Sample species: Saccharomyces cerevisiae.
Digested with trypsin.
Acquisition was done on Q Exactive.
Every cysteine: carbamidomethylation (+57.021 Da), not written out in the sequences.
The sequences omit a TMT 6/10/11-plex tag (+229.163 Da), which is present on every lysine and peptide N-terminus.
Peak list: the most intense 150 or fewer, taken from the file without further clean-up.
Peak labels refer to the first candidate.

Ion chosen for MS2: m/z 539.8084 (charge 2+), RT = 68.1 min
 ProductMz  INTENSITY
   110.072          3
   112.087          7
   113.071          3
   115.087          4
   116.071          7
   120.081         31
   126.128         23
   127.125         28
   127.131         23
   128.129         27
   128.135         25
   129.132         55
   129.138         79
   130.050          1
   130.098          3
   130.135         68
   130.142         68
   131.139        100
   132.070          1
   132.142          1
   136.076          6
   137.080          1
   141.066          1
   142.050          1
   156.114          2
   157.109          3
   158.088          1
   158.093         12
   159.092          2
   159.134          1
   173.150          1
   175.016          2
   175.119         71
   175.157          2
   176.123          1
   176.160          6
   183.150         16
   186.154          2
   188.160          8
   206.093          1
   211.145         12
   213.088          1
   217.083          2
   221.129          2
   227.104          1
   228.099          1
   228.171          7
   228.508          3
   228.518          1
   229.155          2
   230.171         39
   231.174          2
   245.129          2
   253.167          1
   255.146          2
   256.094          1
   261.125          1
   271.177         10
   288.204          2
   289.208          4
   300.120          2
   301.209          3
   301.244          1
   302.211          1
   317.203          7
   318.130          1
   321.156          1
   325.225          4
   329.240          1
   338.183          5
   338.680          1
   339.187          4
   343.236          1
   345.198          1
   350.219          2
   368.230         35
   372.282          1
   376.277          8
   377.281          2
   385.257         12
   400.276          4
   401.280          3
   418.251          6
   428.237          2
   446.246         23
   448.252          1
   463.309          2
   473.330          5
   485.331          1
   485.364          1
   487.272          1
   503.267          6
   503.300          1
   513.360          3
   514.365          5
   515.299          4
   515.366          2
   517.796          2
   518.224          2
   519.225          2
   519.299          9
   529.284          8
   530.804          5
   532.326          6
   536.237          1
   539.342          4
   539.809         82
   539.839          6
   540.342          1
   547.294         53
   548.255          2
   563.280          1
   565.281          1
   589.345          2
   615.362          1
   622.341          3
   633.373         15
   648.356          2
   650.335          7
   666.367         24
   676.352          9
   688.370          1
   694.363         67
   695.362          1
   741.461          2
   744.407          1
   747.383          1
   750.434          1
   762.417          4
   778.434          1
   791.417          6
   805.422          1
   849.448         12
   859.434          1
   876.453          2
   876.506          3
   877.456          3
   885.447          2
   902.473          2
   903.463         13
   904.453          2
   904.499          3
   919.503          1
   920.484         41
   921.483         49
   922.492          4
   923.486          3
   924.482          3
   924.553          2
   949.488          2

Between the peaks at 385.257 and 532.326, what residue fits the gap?
Gap 147.069: phenylalanine (F), residue mass 147.068.

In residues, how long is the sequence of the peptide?
Its length is 7 residues.

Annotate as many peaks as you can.
112.087 imm(R-17)
120.081 imm(F)
126.128 reporter ion
127.125 reporter ion
127.131 reporter ion
128.129 reporter ion
128.135 reporter ion
129.132 reporter ion
129.138 reporter ion
130.135 reporter ion
130.142 reporter ion
131.139 reporter ion
132.142 reporter ion iso1
157.109 y1-18
158.093 y1-17
175.119 y1
176.123 y1 iso1
183.150 int(PL-28)
211.145 int(PL)
230.171 cleaved tag
231.174 cleaved tag iso1
245.129 int(FP)
271.177 y2-17
288.204 y2
289.208 a1
317.203 b1
368.230 y3-17
385.257 y3
418.251 a2
428.237 b2-18
446.246 b2
515.299 y4-17
519.299 a3
529.284 b3-18
530.804 precursor-18^2
532.326 y4
539.809 precursor^2
547.294 b3
615.362 y5-18
633.373 y5
666.367 a4
676.352 b4-18
694.363 b4
695.362 b4 iso1
744.407 y6-18
762.417 y6
791.417 b5
876.506 a6
904.499 b6

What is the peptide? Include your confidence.
SETFPLR, probability 99%

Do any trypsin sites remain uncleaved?
No.

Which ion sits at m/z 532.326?
For m/z 532.326, the assignment is y4: the last 4 residues (FPLR), charge 1+.